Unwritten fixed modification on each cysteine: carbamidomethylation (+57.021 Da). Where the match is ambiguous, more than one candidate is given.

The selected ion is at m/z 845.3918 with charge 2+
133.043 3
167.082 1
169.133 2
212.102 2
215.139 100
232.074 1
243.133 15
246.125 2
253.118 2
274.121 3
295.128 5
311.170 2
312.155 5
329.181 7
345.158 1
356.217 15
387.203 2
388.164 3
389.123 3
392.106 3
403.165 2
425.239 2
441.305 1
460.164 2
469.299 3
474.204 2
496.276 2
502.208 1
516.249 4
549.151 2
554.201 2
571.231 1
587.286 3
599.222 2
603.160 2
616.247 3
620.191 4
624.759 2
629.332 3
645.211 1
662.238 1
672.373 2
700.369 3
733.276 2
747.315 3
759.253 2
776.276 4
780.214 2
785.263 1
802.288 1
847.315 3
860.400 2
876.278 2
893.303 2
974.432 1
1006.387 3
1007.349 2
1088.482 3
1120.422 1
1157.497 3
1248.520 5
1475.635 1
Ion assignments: 215.139 (y2); 329.181 (y3); 243.133 (b2); 356.217 (b3); 469.299 (b4); 629.332 (b5); 700.369 (b6); 860.400 (b7); 1088.482 (b10); 1248.520 (b11); 1475.635 (b13); 311.170 (y3-H2O); 312.155 (y3-NH3); 425.239 (y4-NH3); 441.305 (a4); 672.373 (a6); 212.102 (int. NP); 232.074 (int. CA); 246.125 (int. LC-CO); 274.121 (int. LC); 345.158 (int. LCA); 387.203 (int. LLC); 388.164 (int. NCL); 389.123 (int. CGGN); 392.106 (int. CAC); 502.208 (int. NCLN); 516.249 (int. ELLC); 133.043 (immonium C(cam))
Ranked matches: {"IELLCACGGNCLNPV": "99%"}
Modifications: only the fixed ones
Molecular formula: C69H116N20O23S3
Monoisotopic mass: 1688.7684 Da
Share of listed intensity explained: 73%
Bonds covered: 10 of 14
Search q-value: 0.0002
Source protein: Uncharacterized protein (SMACR_07978, A0A8S8ZTL5)
Position in protein: 214-228
Specificity: one end was not made by the enzyme
Order taken from the database: I1-E2, G8-N10, P14-V15

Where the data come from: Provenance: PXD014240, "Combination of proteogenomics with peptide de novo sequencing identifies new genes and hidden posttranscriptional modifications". The sample is from Sordaria macrospora. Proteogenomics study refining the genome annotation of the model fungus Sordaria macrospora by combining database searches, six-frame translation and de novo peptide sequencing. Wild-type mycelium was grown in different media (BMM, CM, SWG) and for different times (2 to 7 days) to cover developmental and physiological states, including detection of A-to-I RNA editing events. Experimental condition: strain: R19027 (wild type); genotype: wild type; genome: PRJNA391581; material: mycelium; time: 7 days; medium: BMM liquid medium; method: trypsin digestion, pH 8. The digesting enzyme was trypsin.